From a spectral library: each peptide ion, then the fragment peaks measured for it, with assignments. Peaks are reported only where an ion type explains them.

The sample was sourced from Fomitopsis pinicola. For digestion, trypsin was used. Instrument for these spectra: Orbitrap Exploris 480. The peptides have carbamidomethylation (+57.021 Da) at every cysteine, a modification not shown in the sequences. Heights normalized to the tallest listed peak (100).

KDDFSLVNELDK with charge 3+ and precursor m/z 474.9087
120.0811 77 imm(F)
129.1020 70 y_1-H2O
147.1130 51 y_1
216.0965 22 internal NE-CO
244.0930 18 internal NE
244.1292 34 b_2
262.1407 62 y_2
357.1741 20 internal NEL
375.2225 50 y_3
504.2660 33 y_4
575.2464 53 b_5-H2O
593.2534 32 b_5
618.3082 100 y_5
688.3339 21 b_6-H2O
706.3313 42 b_6
717.3771 53 y_6
ID confidence: very high

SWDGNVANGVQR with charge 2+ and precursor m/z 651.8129
159.0926 13 imm(W)
175.1194 15 y_1
246.1228 68 a_2
274.1182 39 b_2
459.2670 15 y_4
573.3152 24 y_5
644.3444 75 y_6
743.4108 23 y_7
857.4501 15 y_8
914.4721 48 y_9
1029.5020 100 y_10
ID confidence: very high